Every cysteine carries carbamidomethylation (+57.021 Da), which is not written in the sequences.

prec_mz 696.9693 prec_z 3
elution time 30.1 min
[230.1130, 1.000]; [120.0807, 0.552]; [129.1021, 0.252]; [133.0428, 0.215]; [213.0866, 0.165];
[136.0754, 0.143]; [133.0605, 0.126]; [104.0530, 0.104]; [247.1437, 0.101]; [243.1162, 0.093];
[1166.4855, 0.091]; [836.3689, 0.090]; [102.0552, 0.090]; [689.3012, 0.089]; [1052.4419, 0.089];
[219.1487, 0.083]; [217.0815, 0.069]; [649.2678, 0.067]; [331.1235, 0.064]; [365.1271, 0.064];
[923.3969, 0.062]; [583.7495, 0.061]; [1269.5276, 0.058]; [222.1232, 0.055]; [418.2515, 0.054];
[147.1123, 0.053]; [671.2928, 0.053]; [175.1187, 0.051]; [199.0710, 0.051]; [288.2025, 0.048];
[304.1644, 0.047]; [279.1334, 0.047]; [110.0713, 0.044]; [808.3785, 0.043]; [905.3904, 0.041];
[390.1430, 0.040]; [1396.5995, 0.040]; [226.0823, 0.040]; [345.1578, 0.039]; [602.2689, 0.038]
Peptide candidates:
- CRDLGSFSENMVVFGCPN	99%
PTMs: only the fixed ones
Elemental formula: C87H133N25O29S3
Backbone bonds with an ion: 11 of 17
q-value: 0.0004
Organism: Equus caballus
Observed mass: 2087.886 Da
Residues whose order the peaks leave open: C1-G5, V13-G15
Identified fragments: 133.06 is y1; 230.11 is y2; 390.14 is y3; 602.27 is b5; 689.30 is b6; 345.16 is b6 2+; 836.37 is b7; 923.40 is b8; 1052.44 is b9; 1166.49 is b10; 583.75 is b10 2+; 649.27 is b11 2+; 1396.60 is b12; 213.09 is y2-NH3; 671.29 is b6-H2O; 905.39 is b8-H2O; 133.04 is a1; 808.38 is a7; 199.07 is internal SE-H2O; 217.08 is internal SE; 219.15 is internal VF-CO; 247.14 is internal VF; 304.16 is internal VFG; 331.12 is internal SEN; 365.13 is internal FGC; 102.06 is immonium E; 104.05 is immonium M; 120.08 is immonium F

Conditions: Sample from Equus caballus. The sample: material: synovial fluid; extract: ProteoMiner depleted. Proteolysis: trypsin. The peptides were measured on Q Exactive.